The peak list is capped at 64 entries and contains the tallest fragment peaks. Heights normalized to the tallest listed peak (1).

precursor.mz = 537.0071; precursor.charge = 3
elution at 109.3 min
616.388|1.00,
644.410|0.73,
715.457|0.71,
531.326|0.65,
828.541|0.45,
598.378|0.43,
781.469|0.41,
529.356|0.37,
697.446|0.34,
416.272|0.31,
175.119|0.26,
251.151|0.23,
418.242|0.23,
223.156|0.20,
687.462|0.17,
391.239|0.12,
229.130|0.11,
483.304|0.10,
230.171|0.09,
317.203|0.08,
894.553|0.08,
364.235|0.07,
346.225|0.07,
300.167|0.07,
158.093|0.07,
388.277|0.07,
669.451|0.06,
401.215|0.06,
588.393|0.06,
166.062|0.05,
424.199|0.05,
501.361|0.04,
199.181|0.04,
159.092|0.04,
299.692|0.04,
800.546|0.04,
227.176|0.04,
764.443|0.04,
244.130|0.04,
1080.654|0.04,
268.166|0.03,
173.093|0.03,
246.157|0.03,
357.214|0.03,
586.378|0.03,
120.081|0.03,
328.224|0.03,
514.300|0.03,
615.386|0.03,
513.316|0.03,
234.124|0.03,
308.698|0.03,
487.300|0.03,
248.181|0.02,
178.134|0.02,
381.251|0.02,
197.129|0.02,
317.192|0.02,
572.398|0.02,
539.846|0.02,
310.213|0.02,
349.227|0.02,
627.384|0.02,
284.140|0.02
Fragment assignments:
175.119: y1 +R
246.157: y2 +A
317.192: y3 +A
418.242: y4 +T
531.326: y5 +I
644.410: y6 +L
781.469: y7 +H
391.239: y7^2
894.553: y8 +I
1080.654: y10 +SV
317.203: b1 +[+229.1629]-S
416.272: b2 +V
529.356: b3 +I
616.388: b4 +S
715.457: b5 +V
828.541: b6 +I
483.304: b7^2 +H
539.846: b8^2 +L
158.093: y1-NH3
229.130: y2-NH3
300.167: y3-NH3
401.215: y4-NH3
513.316: y5-H2O
514.300: y5-NH3
627.384: y6-NH3
764.443: y7-NH3
598.378: b4-H2O
697.446: b5-H2O
388.277: a2
501.361: a3
588.393: a4
687.462: a5
800.546: a6
173.093: internal TA
199.181: internal LI-CO
223.156: internal IH-CO
227.176: internal LI
244.130: internal TAA
251.151: internal IH
310.213: internal LIT-H2O
328.224: internal LIT
357.214: internal ITAA
364.235: internal IHL
230.171: tag ion
Top hit: [+229.1629]-SVISVIHLITAAR
Confidence: 99%
Molecular formula: C70[13C]4H130N19[15N]O19
Error: +4.3 ppm
Bond coverage: 12 of 12
Protein match: CDP-diacylglycerol--inositol 3-phosphatidyltransferase (Cdipt, Q8VDP6)
Location: 187-199
Measured neutral mass: 1607.999 Da

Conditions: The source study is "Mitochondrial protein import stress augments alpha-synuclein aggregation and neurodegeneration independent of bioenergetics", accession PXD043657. The sample is from Mus musculus. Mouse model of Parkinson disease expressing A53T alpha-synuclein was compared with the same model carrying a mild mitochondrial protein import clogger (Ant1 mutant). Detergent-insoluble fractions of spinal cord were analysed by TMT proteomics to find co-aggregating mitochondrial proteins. Sample details: material: spinal cord, Triton X-100 insoluble fraction; extract: 0.5% Triton X-100 insoluble fraction. The proteins underwent trypsin digestion. Mass spectrometer used: Orbitrap Fusion Lumos.